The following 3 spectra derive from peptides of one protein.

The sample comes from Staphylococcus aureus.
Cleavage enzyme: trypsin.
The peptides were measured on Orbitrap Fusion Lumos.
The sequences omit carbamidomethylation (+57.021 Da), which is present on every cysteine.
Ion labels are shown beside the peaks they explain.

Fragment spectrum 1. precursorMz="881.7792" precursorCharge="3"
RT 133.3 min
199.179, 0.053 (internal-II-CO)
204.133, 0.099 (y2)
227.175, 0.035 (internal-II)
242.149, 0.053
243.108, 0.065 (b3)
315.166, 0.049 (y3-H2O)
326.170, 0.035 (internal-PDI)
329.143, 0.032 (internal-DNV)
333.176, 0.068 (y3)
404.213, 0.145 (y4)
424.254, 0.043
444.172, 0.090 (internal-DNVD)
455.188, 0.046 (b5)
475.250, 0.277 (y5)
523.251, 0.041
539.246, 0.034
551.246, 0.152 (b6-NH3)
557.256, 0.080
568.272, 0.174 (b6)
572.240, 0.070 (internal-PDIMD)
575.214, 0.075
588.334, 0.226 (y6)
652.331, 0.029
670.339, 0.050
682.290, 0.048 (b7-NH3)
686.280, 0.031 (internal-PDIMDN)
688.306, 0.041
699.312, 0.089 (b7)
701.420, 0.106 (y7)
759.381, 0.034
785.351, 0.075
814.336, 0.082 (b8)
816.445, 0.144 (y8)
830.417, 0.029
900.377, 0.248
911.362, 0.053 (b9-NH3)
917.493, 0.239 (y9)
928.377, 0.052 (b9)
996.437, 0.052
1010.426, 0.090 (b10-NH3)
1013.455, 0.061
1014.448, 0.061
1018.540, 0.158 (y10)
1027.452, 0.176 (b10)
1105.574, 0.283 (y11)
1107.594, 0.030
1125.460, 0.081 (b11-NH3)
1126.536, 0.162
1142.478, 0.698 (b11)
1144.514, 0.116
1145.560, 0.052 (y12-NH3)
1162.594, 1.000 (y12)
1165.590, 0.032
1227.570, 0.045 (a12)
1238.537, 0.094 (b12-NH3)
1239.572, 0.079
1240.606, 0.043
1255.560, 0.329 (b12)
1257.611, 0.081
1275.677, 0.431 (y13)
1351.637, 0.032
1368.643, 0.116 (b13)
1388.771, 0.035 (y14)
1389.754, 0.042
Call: AGNPDIMDNVDIIIGSTTDIIAAEGK
Certainty: 0.99

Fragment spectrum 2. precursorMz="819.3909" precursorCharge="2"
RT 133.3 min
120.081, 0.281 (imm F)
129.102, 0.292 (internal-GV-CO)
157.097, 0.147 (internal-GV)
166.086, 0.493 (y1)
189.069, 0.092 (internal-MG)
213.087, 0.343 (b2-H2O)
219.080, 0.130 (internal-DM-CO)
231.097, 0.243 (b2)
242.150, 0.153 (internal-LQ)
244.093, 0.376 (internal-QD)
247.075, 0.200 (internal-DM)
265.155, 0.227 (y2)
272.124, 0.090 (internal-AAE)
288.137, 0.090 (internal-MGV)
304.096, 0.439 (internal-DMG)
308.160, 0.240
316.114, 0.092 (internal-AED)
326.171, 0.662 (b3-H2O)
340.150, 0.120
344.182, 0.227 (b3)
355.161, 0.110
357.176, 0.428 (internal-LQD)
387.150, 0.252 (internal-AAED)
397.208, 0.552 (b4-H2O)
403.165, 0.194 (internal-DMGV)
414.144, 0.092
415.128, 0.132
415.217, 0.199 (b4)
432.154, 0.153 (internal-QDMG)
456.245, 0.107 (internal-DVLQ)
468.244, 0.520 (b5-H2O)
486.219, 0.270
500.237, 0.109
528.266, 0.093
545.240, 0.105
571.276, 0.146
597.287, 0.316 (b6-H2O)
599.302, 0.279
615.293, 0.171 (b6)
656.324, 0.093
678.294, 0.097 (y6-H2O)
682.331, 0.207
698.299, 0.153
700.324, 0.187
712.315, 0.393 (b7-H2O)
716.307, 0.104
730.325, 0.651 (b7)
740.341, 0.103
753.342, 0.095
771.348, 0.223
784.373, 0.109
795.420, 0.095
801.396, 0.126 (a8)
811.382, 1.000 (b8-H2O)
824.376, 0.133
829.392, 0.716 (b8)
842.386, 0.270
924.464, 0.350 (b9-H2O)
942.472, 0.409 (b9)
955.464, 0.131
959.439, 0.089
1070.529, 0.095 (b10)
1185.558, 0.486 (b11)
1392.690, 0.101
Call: ETIAAEDVLQDMGVF
Certainty: 0.99

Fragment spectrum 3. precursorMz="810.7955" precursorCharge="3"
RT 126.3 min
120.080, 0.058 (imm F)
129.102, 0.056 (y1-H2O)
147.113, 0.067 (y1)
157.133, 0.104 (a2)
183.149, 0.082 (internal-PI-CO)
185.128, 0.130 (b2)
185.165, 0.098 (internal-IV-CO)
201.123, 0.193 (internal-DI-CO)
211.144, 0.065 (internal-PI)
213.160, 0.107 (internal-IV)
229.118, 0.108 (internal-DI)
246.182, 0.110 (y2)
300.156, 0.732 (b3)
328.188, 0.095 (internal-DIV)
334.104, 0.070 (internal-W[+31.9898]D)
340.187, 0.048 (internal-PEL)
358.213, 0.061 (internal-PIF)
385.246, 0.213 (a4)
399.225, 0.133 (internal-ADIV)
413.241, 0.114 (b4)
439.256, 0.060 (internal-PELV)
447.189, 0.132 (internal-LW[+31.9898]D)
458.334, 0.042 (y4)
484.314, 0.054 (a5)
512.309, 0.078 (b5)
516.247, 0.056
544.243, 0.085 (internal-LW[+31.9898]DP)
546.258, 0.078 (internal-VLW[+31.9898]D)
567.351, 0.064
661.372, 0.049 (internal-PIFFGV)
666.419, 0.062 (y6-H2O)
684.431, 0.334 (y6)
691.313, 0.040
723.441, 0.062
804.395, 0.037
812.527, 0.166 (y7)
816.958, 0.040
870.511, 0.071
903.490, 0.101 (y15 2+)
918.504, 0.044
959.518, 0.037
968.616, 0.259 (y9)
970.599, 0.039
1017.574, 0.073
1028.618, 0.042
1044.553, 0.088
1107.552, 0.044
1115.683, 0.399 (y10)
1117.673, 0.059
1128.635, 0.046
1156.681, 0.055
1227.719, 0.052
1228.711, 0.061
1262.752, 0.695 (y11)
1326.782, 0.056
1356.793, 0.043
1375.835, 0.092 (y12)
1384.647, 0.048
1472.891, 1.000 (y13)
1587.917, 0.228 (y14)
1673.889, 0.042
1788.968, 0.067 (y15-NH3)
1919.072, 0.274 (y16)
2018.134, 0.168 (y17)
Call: LADIVLW[+31.9898]DPIFFGVKPELVVK
Certainty: 0.90

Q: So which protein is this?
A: Urease subunit alpha (ureC, P67403).

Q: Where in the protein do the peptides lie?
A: AGNPDIMDNVDIIIGSTTDIIAAEGK (103-128), ETIAAEDVLQDMGVF (344-358), LADIVLWDPIFFGVKPELVVK (433-453).

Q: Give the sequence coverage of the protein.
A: Of the 571 residues in the protein, the peptides cover 62, or 11%.